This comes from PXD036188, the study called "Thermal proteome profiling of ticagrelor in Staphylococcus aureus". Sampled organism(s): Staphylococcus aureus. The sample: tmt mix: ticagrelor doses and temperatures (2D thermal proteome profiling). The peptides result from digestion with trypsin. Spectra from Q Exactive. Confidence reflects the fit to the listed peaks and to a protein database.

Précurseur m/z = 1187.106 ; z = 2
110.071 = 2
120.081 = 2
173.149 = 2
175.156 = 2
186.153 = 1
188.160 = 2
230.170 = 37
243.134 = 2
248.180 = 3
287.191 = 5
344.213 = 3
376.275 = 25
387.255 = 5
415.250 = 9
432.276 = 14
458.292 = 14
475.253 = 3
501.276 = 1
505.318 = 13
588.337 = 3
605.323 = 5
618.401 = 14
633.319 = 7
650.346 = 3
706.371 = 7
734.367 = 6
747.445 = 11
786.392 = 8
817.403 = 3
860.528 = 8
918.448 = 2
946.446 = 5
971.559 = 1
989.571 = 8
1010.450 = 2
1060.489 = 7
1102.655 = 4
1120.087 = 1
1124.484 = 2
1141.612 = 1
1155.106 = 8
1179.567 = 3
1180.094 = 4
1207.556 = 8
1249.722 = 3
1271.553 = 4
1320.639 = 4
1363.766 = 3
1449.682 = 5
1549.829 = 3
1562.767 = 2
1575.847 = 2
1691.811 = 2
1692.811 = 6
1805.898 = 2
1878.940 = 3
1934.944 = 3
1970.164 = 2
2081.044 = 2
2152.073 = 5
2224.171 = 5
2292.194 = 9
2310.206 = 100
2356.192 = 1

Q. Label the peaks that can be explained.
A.
- 120.081: immonium F
- 230.170: tag ion
- 287.191: b1+
- 376.275: y1+
- 387.255: a2+
- 415.250: b2+
- 505.318: y2+
- 605.323: a3+
- 618.401: y3+
- 633.319: b3+
- 706.371: a4+
- 734.367: b4+
- 747.445: y4+
- 817.403: b5-CH4SO+
- 860.528: y5+
- 946.446: b6-CH4SO+
- 971.559: y6-H2O+
- 989.571: y6+
- 1010.450: b6+
- 1060.489: b7-CH4SO+
- 1102.655: y7+
- 1124.484: b7+
- 1155.106: precursor-CH4SO++
- 1207.556: b8-CH4SO+
- 1249.722: y8+
- 1271.553: b8+
- 1320.639: b9-CH4SO+
- 1363.766: y9+
- 1449.682: b10-CH4SO+
- 1562.767: b11-CH4SO+
- 1575.847: y11-CH4SO+
- 1691.811: b12-CH4SO+

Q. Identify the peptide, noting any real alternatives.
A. (tmt)-GQW(diox)TM(ox)ENFIEIEIEK(tmt)
Chance of being right: 90%

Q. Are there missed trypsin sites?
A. The peptide contains none.

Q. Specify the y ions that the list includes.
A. y1, y2, y3, y4, y5, y6, y7, y8 and y9.